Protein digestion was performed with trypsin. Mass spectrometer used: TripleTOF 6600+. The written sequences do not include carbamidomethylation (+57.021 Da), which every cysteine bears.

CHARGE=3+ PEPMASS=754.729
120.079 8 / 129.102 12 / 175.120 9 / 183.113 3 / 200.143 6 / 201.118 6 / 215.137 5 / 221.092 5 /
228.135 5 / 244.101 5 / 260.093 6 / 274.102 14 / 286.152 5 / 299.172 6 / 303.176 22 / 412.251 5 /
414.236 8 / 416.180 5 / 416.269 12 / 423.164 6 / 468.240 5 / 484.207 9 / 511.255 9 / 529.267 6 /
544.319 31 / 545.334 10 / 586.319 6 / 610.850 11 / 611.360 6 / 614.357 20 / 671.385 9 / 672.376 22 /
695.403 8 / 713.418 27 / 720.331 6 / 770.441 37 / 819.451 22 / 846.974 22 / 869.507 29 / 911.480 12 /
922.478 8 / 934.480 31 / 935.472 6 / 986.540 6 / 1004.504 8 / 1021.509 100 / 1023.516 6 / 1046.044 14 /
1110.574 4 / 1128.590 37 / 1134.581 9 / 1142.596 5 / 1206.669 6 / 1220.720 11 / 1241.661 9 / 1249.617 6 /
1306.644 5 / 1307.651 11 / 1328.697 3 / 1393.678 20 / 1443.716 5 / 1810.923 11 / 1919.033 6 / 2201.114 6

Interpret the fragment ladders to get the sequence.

Converting the precursor at m/z 754.729 (3+) to neutral mass gives 2261.165 Da.

The y ladder begins at 19.018 (water plus a proton) and is read from the C-terminus:
y1 175.120: +156.102 = R
y2 303.176: +128.056 = Q
y3 416.269: +113.093 = L/I
y4 544.319: +128.050 = Q
y5 672.376: +128.057 = Q
y6 819.451: +147.075 = F
y7 934.480: +115.029 = D
y8 1021.509: +87.029 = S
y9 1134.581: +113.072 = L/I
y10 1249.617: +115.036 = D
y11 1306.644: +57.027 = G
y12 1393.678: +87.034 = S
Gap between the last y ion and the whole peptide (MH+): 868.49 = an unread stretch

b ladder from the N-terminus, baseline proton = 1.007:
b? 414.236: +413.229 = an unread stretch
b? 614.357: +200.121 = a gap that may be L/I + S, or T + V (this step gives no order)
b? 713.418: +99.061 = V
b? 770.441: +57.023 = G
b? 869.507: +99.066 = V
b? 1128.590: +259.083 = a gap that may be C(+57.02) + V, or M + Q (this step gives no order)
b? 1241.661: +113.071 = L/I
b? 1328.697: +87.036 = S
b? 1443.716: +115.019 = D

That gives [413.229][200.121]VGVSGDLSDFQQLQR; these steps do not settle the rest. Mass does not tell L from I, so L stands for either.

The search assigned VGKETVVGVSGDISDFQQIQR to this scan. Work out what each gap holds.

VGKE weighs 413.227, for the gap of 413.229.
TV weighs 200.116, for the gap of 200.121.
Total: 2261.165 Da calculated, 2261.165 Da from the precursor.

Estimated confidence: confident, 99%
Interpreted peaks: 175.12 = y1+ | 303.18 = y2+ | 416.27 = y3+ | 544.32 = y4+ | 672.38 = y5+ | 819.45 = y6+ | 934.48 = y7+ | 1021.51 = y8+ | 511.26 = y8++ | 1134.58 = y9+ | 1249.62 = y10+ | 1306.64 = y11+ | 1393.68 = y12+ | 414.24 = b4+ | 614.36 = b6+ | 713.42 = b7+ | 770.44 = b8+ | 869.51 = b9+ | 1128.59 = b12+ | 1241.66 = b13+ | 1328.70 = b14+ | 1443.72 = b15+ | 286.15 = y2-NH3+ | 695.40 = b7-H2O+ | 1110.57 = b12-H2O+ | 129.10 = a2+ | 120.08 = imm(F)